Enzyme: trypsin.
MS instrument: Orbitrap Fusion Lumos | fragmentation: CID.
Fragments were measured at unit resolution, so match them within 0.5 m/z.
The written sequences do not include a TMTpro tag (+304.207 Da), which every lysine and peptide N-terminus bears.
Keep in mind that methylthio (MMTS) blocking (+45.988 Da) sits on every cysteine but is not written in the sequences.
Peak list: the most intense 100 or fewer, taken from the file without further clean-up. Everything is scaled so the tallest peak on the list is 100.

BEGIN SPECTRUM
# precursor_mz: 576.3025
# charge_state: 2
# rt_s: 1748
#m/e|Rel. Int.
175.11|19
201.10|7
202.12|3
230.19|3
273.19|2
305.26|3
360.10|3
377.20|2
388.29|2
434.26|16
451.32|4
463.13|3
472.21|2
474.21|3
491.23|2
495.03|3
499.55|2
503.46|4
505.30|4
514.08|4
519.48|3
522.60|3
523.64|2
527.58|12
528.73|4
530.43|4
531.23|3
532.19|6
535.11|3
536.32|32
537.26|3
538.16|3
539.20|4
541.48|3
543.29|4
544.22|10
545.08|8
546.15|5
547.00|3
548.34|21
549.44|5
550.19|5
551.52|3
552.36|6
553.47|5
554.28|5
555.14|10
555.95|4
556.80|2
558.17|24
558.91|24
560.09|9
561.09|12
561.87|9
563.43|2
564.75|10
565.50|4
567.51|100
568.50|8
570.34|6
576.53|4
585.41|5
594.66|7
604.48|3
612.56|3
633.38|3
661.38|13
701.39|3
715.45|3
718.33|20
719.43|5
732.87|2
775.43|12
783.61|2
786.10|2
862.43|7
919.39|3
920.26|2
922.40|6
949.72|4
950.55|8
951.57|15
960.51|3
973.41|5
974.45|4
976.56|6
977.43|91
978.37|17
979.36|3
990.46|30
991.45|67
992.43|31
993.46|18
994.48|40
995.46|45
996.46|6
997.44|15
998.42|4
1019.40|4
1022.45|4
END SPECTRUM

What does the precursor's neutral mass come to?
1150.590 Da; that is (m/z − 1.00728) times 2.

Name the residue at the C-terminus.
Arginine, written R.

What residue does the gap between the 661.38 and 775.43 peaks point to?
gap=114.05; residue=asparagine (N); residue mass=114.04

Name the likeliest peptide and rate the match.
ENLNSDR [99%]

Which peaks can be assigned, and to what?
- 175.11: y1
- 377.20: y3
- 491.23: y4
- 718.33: y6
- 434.26: b1
- 548.34: b2
- 661.38: b3
- 775.43: b4
- 862.43: b5
- 977.43: b6
- 474.21: y4-NH3
- 960.51: b6-NH3
- 633.38: a3
- 567.51: precursor-H2O²⁺
- 549.44: b2+i
- 719.43: y6+i
- 978.37: b6+i

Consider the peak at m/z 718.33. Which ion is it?
m/z 718.33 corresponds to y6, i.e. the last 6 residues (NLNSDR), charge 1+.

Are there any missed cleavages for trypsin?
No.